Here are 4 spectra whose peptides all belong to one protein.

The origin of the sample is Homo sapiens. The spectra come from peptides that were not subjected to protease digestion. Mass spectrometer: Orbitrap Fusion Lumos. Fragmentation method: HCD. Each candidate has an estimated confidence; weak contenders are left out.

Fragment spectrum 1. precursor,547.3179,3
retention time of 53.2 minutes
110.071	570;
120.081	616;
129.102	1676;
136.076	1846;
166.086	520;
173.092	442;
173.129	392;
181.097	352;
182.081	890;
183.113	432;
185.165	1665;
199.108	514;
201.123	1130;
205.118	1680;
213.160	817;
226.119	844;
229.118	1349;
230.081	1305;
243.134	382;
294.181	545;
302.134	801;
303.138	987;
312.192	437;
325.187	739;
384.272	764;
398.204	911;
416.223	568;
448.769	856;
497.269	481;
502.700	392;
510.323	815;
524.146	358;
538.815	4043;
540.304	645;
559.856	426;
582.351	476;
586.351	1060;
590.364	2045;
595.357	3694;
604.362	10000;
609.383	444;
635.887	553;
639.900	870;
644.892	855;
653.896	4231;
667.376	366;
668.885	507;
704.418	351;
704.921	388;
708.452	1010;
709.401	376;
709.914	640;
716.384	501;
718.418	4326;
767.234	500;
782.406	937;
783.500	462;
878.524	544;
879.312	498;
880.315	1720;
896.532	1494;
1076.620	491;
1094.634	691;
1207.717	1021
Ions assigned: 205.118 -> y2; 384.272 -> b3; 609.383 -> b5; 708.452 -> b6; 896.532 -> b8; 448.769 -> b8++; 1094.634 -> b10; 1207.717 -> b11; 604.362 -> b11++; 653.896 -> b12++; 718.418 -> b13++; 878.524 -> b8-H2O; 1076.620 -> b10-H2O; 538.815 -> b10-H2O++; 595.357 -> b11-H2O++; 644.892 -> b12-H2O++; 181.097 -> int TP-H2O; 185.165 -> int LV-CO; 199.108 -> int TP; 201.123 -> int VE-CO; 213.160 -> int LV; 226.119 -> int PQ; 229.118 -> int VE; 294.181 -> int PTL-H2O; 312.192 -> int PTL; 325.187 -> int VPQ; 540.304 -> int PTLVE
Possible peptides:
- RKVPQVSTPTLVEVS [near certain]

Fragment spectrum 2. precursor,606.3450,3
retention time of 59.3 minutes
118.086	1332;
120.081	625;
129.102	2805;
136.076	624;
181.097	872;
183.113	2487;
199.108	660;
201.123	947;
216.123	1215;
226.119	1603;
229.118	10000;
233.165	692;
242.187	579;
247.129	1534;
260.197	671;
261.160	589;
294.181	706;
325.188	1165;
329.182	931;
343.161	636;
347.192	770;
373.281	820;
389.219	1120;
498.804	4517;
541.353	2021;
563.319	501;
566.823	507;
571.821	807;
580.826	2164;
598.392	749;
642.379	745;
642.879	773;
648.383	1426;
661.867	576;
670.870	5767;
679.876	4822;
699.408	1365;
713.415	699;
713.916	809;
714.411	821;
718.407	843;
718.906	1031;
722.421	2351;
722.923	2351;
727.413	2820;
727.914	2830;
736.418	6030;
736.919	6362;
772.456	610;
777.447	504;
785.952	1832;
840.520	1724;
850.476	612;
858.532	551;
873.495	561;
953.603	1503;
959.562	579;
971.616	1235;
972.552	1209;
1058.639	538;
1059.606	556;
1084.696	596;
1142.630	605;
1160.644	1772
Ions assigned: 118.086 -> y1; 247.129 -> y2; 648.383 -> b5; 873.495 -> b7; 1059.606 -> b9; 1160.644 -> b10; 580.826 -> b10++; 679.876 -> b12++; 736.418 -> b13++; 785.952 -> b14++; 850.476 -> b15++; 229.118 -> y2-H2O; 1142.630 -> b10-H2O; 571.821 -> b10-H2O++; 670.870 -> b12-H2O++; 181.097 -> int TP-H2O; 199.108 -> int TP; 226.119 -> int PQ; 325.188 -> int VPQ; 136.076 -> imm(Y); 736.919 -> b13++ 13C
Possible peptides:
- YTRKVPQVSTPTLVEV [near certain]

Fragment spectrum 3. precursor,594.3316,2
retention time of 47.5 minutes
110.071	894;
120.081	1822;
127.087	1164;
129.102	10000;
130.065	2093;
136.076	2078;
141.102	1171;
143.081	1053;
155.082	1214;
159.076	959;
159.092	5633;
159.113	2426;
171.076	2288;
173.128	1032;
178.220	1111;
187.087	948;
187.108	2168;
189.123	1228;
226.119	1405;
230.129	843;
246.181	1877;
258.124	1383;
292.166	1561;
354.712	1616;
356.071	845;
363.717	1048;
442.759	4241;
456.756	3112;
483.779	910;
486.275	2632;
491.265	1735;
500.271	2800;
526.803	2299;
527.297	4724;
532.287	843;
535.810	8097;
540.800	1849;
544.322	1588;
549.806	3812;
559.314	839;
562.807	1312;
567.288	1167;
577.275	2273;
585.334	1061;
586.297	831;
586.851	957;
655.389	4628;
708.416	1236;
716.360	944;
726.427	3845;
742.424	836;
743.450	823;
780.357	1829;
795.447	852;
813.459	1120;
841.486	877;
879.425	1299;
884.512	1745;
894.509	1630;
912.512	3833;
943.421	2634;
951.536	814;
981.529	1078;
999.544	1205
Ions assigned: 189.123 -> y2; 527.297 -> b5; 655.389 -> b6; 726.427 -> b7; 363.717 -> b7++; 912.512 -> b8; 456.756 -> b8++; 999.544 -> b9; 500.271 -> b9++; 549.806 -> b10++; 708.416 -> b7-H2O; 354.712 -> b7-H2O++; 981.529 -> b9-H2O; 491.265 -> b9-H2O++; 540.800 -> b10-H2O++; 159.076 -> a2; 884.512 -> a8; 159.092 -> imm(W)
Possible peptides:
- GERALKAWSVA [near certain]

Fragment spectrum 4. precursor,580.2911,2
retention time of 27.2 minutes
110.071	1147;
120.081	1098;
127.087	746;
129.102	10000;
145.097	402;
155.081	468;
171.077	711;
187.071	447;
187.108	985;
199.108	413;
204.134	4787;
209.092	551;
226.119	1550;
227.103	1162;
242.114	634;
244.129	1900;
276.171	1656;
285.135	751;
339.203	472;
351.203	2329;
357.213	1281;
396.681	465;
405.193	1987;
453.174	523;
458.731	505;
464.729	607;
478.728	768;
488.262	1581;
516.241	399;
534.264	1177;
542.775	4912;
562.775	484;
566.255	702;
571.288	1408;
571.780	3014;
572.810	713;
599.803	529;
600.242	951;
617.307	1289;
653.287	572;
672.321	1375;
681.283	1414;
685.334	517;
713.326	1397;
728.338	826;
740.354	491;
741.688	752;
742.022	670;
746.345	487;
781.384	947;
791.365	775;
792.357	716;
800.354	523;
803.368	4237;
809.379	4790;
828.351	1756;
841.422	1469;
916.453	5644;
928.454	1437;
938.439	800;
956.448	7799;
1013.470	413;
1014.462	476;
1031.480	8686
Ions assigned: 204.134 -> y2; 351.203 -> y3; 488.262 -> y4; 617.307 -> y5; 746.345 -> y6; 803.368 -> y7; 916.453 -> y8; 458.731 -> y8++; 1031.480 -> y9; 516.241 -> y9++; 244.129 -> b2; 357.213 -> b3; 672.321 -> b6; 809.379 -> b7; 405.193 -> b7++; 956.448 -> b8; 478.728 -> b8++; 542.775 -> b9++; 187.108 -> y2-NH3; 728.338 -> y6-H2O; 1013.470 -> y9-H2O; 1014.462 -> y9-NH3; 226.119 -> b2-H2O; 227.103 -> b2-NH3; 339.203 -> b3-H2O; 791.365 -> b7-H2O; 792.357 -> b7-NH3; 396.681 -> b7-NH3++; 938.439 -> b8-H2O; 534.264 -> b9-NH3++; 781.384 -> a7; 928.454 -> a8; 571.288 -> p-H2O++; 571.780 -> p-NH3++; 187.071 -> int GE; 276.171 -> int FK; 285.135 -> int HF; 453.174 -> int GEEH; 110.071 -> imm(H); 120.081 -> imm(F)
Possible peptides:
- KDLGEEHFKG [near certain]

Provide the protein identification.
Albumin (ALB, P02769, Bos taurus).

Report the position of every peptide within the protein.
KDLGEEHFKG (36-45), GERALKAWSVA (230-240), YTRKVPQVSTPTLVEV (434-449), RKVPQVSTPTLVEVS (436-450).

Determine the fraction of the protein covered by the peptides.
6% of the protein: 38 of 607 residues.